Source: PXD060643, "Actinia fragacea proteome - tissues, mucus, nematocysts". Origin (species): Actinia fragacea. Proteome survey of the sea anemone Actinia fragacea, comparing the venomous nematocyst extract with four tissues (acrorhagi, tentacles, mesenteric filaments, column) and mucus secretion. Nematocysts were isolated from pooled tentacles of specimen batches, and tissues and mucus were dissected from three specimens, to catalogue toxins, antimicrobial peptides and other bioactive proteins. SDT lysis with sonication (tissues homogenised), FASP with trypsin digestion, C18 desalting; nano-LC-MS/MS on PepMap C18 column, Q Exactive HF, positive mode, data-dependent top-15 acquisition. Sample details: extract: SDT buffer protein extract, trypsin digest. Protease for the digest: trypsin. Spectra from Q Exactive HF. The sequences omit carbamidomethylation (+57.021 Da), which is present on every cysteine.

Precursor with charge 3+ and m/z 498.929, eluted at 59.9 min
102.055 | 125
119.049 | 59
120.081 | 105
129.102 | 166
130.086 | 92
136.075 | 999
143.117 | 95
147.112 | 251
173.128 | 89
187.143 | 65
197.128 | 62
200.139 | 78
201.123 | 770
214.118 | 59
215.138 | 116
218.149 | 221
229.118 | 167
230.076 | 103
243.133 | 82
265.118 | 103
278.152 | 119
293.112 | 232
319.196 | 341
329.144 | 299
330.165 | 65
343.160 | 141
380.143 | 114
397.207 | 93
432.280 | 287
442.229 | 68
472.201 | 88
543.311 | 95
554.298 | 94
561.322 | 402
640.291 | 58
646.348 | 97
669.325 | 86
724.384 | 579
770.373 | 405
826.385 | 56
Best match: VNDLESLYEITAK, confident, 99%
PTMs: none | Elemental formula: C66H107N15O24 | Calculated monoisotopic mass: 1493.7613 Da | Share of listed intensity explained: 81% | Bond coverage: 9 of 12 | Protein: Major antigen-like (LOC116302485, A0A6P8ILG1) | Order not fixed by the main ion series: V1-N2, E5-L7
Interpreted peaks:
- imm Y, 136.075
- y2-NH3+, 201.123
- y6+, 724.384
- y5+, 561.322
- y3+, 319.196
- b3+, 329.144
- y4+, 432.280
- y1+, 147.112
- int(YE), 293.112
- y2+, 218.149
- int(DL), 229.118
- y1-H2O+, 129.102
- int(NDL), 343.160
- imm E, 102.055
- int(IT), 215.138
- int(ND), 230.076
- int(YE-CO), 265.118
- y5-H2O+, 543.311
- y1-NH3+, 130.086
- int(NDLE), 472.201
- int(LE), 243.133
- y2-H2O+, 200.139
- b4+, 442.229
- int(IT-CO), 187.143
- int(LES), 330.165
- int(IT-H2O), 197.128
- b2+, 214.118
- b6-H2O+, 640.291